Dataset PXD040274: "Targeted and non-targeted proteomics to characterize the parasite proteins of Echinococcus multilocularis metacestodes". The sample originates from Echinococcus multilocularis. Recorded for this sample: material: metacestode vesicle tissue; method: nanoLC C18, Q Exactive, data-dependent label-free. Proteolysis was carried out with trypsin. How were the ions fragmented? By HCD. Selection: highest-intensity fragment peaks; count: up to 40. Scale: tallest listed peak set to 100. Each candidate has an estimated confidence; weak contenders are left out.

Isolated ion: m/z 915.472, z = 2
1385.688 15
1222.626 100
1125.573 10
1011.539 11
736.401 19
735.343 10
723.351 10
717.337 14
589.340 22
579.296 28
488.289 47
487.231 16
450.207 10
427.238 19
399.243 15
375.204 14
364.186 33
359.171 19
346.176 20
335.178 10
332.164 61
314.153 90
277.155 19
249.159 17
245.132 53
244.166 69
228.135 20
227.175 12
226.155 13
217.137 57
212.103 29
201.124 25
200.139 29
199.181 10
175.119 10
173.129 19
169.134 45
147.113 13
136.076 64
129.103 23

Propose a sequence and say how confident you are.
LMSLYPNFQFTPFPK
ID confidence: 0.99

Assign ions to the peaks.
{"129.103": "y1-18", "136.076": "Y immonium", "147.113": "y1", "173.129": "SL-28 internal", "201.124": "SL internal", "212.103": "PN internal", "217.137": "a2", "226.155": "y2-18", "244.166": "y2", "245.132": "b2", "249.159": "LY-28 internal", "277.155": "LY internal", "314.153": "b3-18", "332.164": "b3", "346.176": "FTP internal", "359.171": "PNF internal", "364.186": "SLY internal", "427.238": "b4-18", "487.231": "PNFQ internal", "488.289": "y4", "589.340": "y5", "735.343": "PNFQFT internal", "736.401": "y6", "1125.573": "y9", "1222.626": "y10", "1385.688": "y11"}